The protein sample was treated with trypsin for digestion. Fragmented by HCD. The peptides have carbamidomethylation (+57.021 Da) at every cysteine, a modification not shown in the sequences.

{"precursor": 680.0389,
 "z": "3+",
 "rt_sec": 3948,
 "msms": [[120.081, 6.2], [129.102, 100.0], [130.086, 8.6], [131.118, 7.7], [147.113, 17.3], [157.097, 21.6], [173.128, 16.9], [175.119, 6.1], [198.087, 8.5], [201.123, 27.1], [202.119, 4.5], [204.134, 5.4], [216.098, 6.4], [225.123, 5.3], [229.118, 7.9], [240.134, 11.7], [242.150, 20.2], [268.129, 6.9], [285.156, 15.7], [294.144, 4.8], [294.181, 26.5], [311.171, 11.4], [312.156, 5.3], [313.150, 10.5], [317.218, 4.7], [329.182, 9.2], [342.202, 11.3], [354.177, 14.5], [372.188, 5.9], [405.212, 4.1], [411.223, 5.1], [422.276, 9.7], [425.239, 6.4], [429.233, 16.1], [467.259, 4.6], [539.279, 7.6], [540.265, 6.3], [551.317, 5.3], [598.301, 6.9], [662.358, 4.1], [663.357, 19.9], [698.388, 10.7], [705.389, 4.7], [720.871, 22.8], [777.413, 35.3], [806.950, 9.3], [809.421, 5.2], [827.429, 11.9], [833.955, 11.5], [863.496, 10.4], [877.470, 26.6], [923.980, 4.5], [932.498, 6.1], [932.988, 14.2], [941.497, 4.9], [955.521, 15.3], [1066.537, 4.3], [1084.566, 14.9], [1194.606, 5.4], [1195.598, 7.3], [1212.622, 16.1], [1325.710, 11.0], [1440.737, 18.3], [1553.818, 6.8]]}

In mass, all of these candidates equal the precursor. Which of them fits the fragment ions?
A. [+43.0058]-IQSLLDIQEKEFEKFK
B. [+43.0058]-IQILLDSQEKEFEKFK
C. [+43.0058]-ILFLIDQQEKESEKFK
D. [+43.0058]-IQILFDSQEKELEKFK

Answer: A
The b and y ion matches total 21 for A, 13 for B, 6 for C and 8 for D.

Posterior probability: 99%
Fragment annotation: 120.081 [immonium F], 129.102 [a1], 130.086 [y1-NH3], 147.113 [y1], 157.097 [b1], 173.128 [internal SL-CO], 198.087 [internal QS-H2O], 201.123 [internal SL], 216.098 [internal QS], 229.118 [internal LD], 242.150 [internal IQ], 268.129 [b2-NH3], 285.156 [b2], 294.181 [y2], 311.171 [internal QSL-H2O], 329.182 [internal QSL], 342.202 [internal LLD], 354.177 [b3-H2O], 372.188 [b3], 405.212 [y6-H2O(2+)], 422.276 [y3], 429.233 [internal SLLD], 467.259 [b4-H2O], 551.317 [y4], 598.301 [y9-NH3(2+)], 663.357 [y10(2+)], 698.388 [y5], 720.871 [y11(2+)], 777.413 [y12(2+)], 809.421 [y6-H2O], 827.429 [y6], 833.955 [y13(2+)], 877.470 [y14(2+)], 932.498 [y15-H2O(2+)], 932.988 [y15-NH3(2+)], 941.497 [y15(2+)], 955.521 [y7], 1066.537 [b9-NH3], 1084.566 [y8], 1194.606 [y9-H2O], 1195.598 [y9-NH3], 1212.622 [y9], 1325.710 [y10], 1440.737 [y11], 1553.818 [y12]